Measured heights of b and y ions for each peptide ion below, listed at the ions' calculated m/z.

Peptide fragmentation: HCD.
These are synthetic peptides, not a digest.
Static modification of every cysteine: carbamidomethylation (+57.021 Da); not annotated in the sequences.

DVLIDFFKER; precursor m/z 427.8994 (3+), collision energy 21
175.119 (1) y_1,
215.103 (12) b_2,
290.166 (1) y_4²⁺,
304.162 (1) y_2,
328.187 (1) b_3,
363.700 (3) y_5²⁺,
421.214 (9) y_6²⁺,
432.257 (1) y_3,
441.271 (1) b_4,
477.756 (22) y_7²⁺,
534.298 (100) y_8²⁺,
579.325 (2) y_4,
583.832 (1) y_9²⁺,
726.393 (2) y_5,
841.420 (9) y_6,
954.504 (1) y_7

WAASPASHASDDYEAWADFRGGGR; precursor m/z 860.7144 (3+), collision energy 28
175.119 (3) y_1,
258.124 (35) b_2,
325.180 (34) y_6²⁺,
329.161 (25) b_3,
416.193 (18) b_4,
546.770 (7) y_10²⁺,
649.353 (11) y_6,
692.823 (16) y_12²⁺,
750.337 (12) y_13²⁺,
808.374 (7) b_8,
835.417 (4) y_8,
851.366 (26) y_15²⁺,
879.411 (5) b_9,
886.885 (31) y_16²⁺,
955.414 (22) y_17²⁺,
998.930 (19) y_18²⁺,
1034.449 (14) y_19²⁺,
1082.975 (100) y_20²⁺,
1126.491 (22) y_21²⁺,
1162.010 (37) y_22²⁺,
1197.528 (10) y_23²⁺

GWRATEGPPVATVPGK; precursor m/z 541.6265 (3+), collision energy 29
147.113 (5) y_1,
204.134 (4) y_2,
244.108 (1) b_2,
301.187 (79) y_3,
379.683 (5) b_7²⁺,
384.734 (10) y_8²⁺,
400.209 (2) b_3,
400.255 (7) y_4,
428.209 (36) b_8²⁺,
433.261 (37) y_9²⁺,
461.771 (1) y_10²⁺,
471.246 (2) b_4,
476.735 (32) b_9²⁺,
501.303 (10) y_5,
526.270 (8) b_10²⁺,
561.788 (3) b_11²⁺,
572.340 (36) y_6,
612.312 (2) b_12²⁺,
661.846 (1) b_13²⁺,
671.409 (15) y_7,
690.386 (1) y_14²⁺,
701.337 (17) b_6,
758.358 (100) b_7,
768.461 (72) y_8,
855.411 (7) b_8,
865.514 (3) y_9,
922.536 (1) y_10,
1051.532 (2) b_10

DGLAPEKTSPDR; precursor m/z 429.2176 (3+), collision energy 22
173.056 (5) b_2,
175.119 (3) y_1,
194.103 (2) y_3²⁺,
237.619 (1) y_4²⁺,
286.140 (23) b_3,
288.143 (1) y_5²⁺,
290.146 (1) y_2,
352.190 (2) y_6²⁺,
357.177 (7) b_4,
387.199 (10) y_3,
406.711 (1) b_8²⁺,
416.712 (2) y_7²⁺,
450.227 (1) b_9²⁺,
454.230 (1) b_5,
465.238 (100) y_8²⁺,
474.231 (4) y_4,
500.757 (95) y_9²⁺,
557.299 (14) y_10²⁺,
575.278 (5) y_5,
583.272 (1) b_6,
585.809 (5) y_11²⁺,
703.373 (3) y_6,
711.367 (1) b_7,
812.415 (1) b_8,
832.416 (1) y_7,
899.447 (1) b_9,
929.469 (1) y_8

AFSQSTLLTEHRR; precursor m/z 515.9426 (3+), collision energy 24
175.119 (4) y_1,
219.113 (13) b_2,
306.145 (2) b_3,
513.296 (3) y_8²⁺,
556.812 (18) y_9²⁺,
608.304 (1) b_11²⁺,
620.841 (11) y_10²⁺,
664.357 (100) y_11²⁺,
737.892 (6) y_12²⁺

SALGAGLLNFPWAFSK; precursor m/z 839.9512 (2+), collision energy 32
147.113 (7) y_1,
159.076 (15) b_2,
234.145 (25) y_2,
272.160 (8) b_3,
329.182 (12) b_4,
381.213 (26) y_3,
400.219 (8) b_5,
452.250 (27) y_4,
457.241 (10) b_6,
570.325 (9) b_7,
638.330 (8) y_5,
640.345 (1) y_11²⁺,
683.409 (2) b_8,
735.382 (100) y_6,
760.917 (1) y_14²⁺,
797.452 (1) b_9,
882.451 (32) y_7,
944.520 (3) b_10,
996.494 (38) y_8,
1109.578 (40) y_9,
1222.662 (11) y_10,
1279.683 (30) y_11,
1350.720 (8) y_12,
1407.742 (16) y_13,
1520.826 (1) y_14

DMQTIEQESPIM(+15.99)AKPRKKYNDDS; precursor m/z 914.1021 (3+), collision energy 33
247.075 (58) b_2,
375.133 (72) b_3,
476.181 (100) b_4,
561.781 (14) y_9²⁺,
589.265 (15) b_5,
734.864 (16) y_12²⁺,
839.933 (58) y_14²⁺,
883.449 (78) y_15²⁺,
947.970 (50) y_16²⁺,
1011.999 (37) y_17²⁺,
1076.521 (93) y_18²⁺,
1122.554 (79) y_9,
1133.063 (46) y_19²⁺,
1183.586 (43) y_20²⁺,
1250.649 (17) y_10

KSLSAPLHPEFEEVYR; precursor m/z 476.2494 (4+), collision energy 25
175.119 (20) y_1,
219.129 (5) y_3²⁺,
338.182 (100) y_2,
416.250 (10) b_4,
437.251 (68) y_3,
466.272 (4) b_9²⁺,
487.287 (11) b_5,
530.793 (55) b_10²⁺,
566.293 (48) y_4,
604.327 (85) b_11²⁺,
668.848 (73) b_12²⁺,
697.424 (4) b_7,
708.351 (12) y_11²⁺,
733.370 (69) b_13²⁺,
782.904 (4) b_14²⁺,
834.483 (13) b_8,
842.404 (4) y_6

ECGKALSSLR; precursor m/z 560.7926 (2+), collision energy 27
175.119 (13) y_1,
288.203 (3) y_2,
290.081 (24) b_2,
347.102 (3) b_3,
375.235 (9) y_3,
387.745 (3) y_7²⁺,
416.256 (19) y_8²⁺,
462.267 (36) y_4,
475.197 (3) b_4,
496.271 (68) y_9²⁺,
546.234 (11) b_5,
575.351 (46) y_5,
646.388 (100) y_6,
659.318 (6) b_6,
774.483 (11) y_7,
831.505 (67) y_8,
946.466 (3) b_9